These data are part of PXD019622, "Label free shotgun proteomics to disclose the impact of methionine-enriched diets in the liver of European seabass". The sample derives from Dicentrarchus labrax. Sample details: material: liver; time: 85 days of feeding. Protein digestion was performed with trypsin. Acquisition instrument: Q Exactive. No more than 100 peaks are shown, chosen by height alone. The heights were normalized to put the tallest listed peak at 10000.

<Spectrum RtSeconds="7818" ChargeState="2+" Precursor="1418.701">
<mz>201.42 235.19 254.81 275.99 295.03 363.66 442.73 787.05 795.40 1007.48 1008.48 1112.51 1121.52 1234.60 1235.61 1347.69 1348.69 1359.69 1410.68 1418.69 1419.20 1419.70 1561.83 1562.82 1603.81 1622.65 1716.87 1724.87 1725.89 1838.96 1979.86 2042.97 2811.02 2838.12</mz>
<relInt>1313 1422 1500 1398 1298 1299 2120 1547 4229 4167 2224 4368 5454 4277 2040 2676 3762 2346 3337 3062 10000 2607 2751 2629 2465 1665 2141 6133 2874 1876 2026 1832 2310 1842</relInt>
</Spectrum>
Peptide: C[Carbamidomethyl]KDDELTHLYTLILNPDQTYEVR (90%)
Modified residues: carbamidomethylation on C1 | Elemental formula: C124H194N32O42S | Bond coverage: 7 of 22 | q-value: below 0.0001 | Observed mass: 2835.387 Da | Residues the ladder does not order: C1-L9, T11-L12, P16-D17, Q18-R23
Peak assignments:
m/z 795.40: y6
m/z 1007.48: y8
m/z 1008.48: y8 isotope
m/z 1112.51: b9
m/z 1121.52: y9
m/z 1234.60: y10
m/z 1235.61: y10 isotope
m/z 1347.69: y11
m/z 1348.69: y11 isotope
m/z 1418.69: precursor^2
m/z 1419.20: precursor^2 isotope
m/z 1419.70: precursor^2 2nd isotope
m/z 1561.83: y13
m/z 1562.82: y13 isotope
m/z 1724.87: y14